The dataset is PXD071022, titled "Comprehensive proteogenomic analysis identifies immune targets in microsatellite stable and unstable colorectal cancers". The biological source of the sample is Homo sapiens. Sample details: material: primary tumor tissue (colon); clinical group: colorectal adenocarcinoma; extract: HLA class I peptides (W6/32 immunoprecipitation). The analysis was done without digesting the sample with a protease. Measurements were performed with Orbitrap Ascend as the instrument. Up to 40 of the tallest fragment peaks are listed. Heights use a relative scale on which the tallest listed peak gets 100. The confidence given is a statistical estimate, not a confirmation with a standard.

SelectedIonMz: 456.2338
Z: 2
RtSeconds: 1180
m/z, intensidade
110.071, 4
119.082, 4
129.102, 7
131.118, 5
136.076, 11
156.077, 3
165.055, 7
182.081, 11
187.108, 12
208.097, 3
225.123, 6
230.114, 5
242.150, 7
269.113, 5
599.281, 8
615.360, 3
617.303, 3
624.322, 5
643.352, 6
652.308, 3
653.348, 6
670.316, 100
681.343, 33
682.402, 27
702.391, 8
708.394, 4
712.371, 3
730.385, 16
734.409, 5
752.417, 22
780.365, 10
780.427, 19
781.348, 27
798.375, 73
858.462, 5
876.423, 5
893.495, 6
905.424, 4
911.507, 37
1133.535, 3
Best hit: IQARSSSY - near certain
Molecular formula: C38H62N12O14; Theoretical neutral mass: 910.4508 Da; Precursor error: +2.4 ppm; Matched intensity: 56%; Cleavages seen: 5 of 7; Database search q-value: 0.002; Protein's organism: Homo sapiens; Observed mass: 910.453 Da; Stretches of unproven order: R4-S6
Labelled peaks:
* 182.081 = y1 +Y
* 269.113 = y2 +S
* 599.281 = y5 +RSS
* 670.316 = y6 +A
* 798.375 = y7 +Q
* 242.150 = b2 +IQ
* 643.352 = b6
* 730.385 = b7 +S
* 652.308 = y6-H2O
* 780.365 = y7-H2O
* 781.348 = y7-NH3
* 225.123 = b2-NH3
* 712.371 = b7-H2O
* 615.360 = a6
* 702.391 = a7
* 136.076 = immonium Y